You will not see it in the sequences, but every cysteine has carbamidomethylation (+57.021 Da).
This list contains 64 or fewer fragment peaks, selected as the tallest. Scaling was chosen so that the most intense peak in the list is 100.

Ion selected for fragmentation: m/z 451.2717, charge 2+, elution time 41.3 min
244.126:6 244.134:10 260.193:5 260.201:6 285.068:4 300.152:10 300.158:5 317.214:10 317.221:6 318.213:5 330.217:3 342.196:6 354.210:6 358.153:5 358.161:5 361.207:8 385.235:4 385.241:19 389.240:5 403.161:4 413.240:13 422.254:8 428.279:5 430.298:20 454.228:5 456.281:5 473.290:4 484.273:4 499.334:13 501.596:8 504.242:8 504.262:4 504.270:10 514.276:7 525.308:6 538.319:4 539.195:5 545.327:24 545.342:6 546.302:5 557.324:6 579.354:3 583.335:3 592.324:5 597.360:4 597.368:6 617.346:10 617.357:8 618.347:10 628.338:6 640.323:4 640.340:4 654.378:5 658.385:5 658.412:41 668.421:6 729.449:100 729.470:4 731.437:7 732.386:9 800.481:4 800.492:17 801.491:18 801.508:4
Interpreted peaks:
- y(3) +LGK, 317.221
- y(4) +I, 430.298
- y(5) +D, 545.327
- y(6) +L, 658.412
- y(7) +A, 729.449
- y(8) +A, 800.492
- b(3) +TAA, 244.126
- b(5)-H2O, 454.228
- int(ALD), 300.152
- int(ALDI), 413.240
Likeliest peptide: TAALDILGK, high
PTMs: none; Molecular formula: C40H72N10O13; Mass error: +0.9 ppm; Share of listed intensity explained: 41%; Organism: Candidatus Lokiarchaeum; Precursor neutral mass: 900.529 Da

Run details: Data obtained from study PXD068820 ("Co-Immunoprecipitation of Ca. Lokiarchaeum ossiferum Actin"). The sample is from Candidatus Lokiarchaeum ossiferum. Conditions of this sample: material: formaldehyde-crosslinked cell lysate; treatment: anti-Lokiactin antibody pull-down; extract: immunoprecipitation, on-bead digest. Proteolytic enzyme: trypsin. MS used: timsTOF HT.